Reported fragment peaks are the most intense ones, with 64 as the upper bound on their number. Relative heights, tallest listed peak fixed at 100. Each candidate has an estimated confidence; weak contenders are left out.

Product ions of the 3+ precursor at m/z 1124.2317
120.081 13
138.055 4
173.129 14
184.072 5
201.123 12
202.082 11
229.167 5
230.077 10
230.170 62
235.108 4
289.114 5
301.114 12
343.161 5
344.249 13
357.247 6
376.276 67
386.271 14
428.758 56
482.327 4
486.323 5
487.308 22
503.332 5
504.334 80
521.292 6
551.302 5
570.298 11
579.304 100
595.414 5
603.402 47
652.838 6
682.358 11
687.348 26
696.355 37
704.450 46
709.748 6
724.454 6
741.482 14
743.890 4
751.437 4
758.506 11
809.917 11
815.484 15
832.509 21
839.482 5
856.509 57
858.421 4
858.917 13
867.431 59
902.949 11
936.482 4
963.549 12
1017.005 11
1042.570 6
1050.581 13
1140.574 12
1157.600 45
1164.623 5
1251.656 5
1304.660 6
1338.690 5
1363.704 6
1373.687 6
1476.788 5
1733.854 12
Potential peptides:
#1 (tmt)-RLLEDGEDFSLNDALDSSNSMQTVQK(tmt) 99%
Modifications: a TMT 6/10/11-plex tag on the N-terminus and a TMT 6/10/11-plex tag on K26
Elemental formula: C136[13C]8H234N36[15N]2O52S
Calculated monoisotopic mass: 3369.6764 Da
Error: -0.9 ppm
Matched intensity: 92%
Bonds covered: 20 of 25
Protein match: Keratin, type I cytoskeletal 18 (Krt18, P05784)
Protein's organism: Mus musculus
Order not shown by the fragments: L2-E4, G6-E7, L11-N12, L15-D16
Marked peaks:
120.081 13 imm(F)
138.055 4 ?
173.129 14 int. SL-28
184.072 5 int. SN-18
201.123 12 int. SL
202.082 11 int. SN
229.167 5 ?
230.077 10 int. ND
230.170 62 intact tag
235.108 4 int. FS
289.114 5 int. SSN
301.114 12 int. NDA
343.161 5 int. LND
344.249 13 ?
357.247 6 ?
376.276 67 y1
386.271 14 b1
428.758 56 b5(2+)
482.327 4 b2-17
486.323 5 y2-18
487.308 22 y2-17
503.332 5 ?
504.334 80 y2
521.292 6 ?
551.302 5 ?
570.298 11 b8-18(2+)
579.304 100 b8(2+)
595.414 5 b3-17
603.402 47 y3
652.838 6 b9(2+)
682.358 11 ?
687.348 26 b10-18(2+)
696.355 37 b10(2+)
704.450 46 y4
709.748 6 ?
724.454 6 b4-17
741.482 14 b4
743.890 4 b11-18(2+)
751.437 4 ?
758.506 11 ?
809.917 11 b12(2+)
815.484 15 y5-17
832.509 21 y5
839.482 5 b5-17
856.509 57 b5
858.421 4 b13-18(2+)
858.917 13 b13-17(2+)
867.431 59 b13(2+)
902.949 11 b14(2+)
936.482 4 ?
963.549 12 y6
1017.005 11 b16(2+)
1042.570 6 b7
1050.581 13 y7
1140.574 12 b8-17
1157.600 45 b8
1164.623 5 y8
1251.656 5 y9
1304.660 6 b9
1338.690 5 y10
1363.704 6 ?
1373.687 6 b10-18
1476.788 5 ?
1733.854 12 b13

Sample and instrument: Source organism: Mus musculus. Conditions of this sample: material: liver. The protease here was trypsin. Spectra were acquired on Q Exactive HF.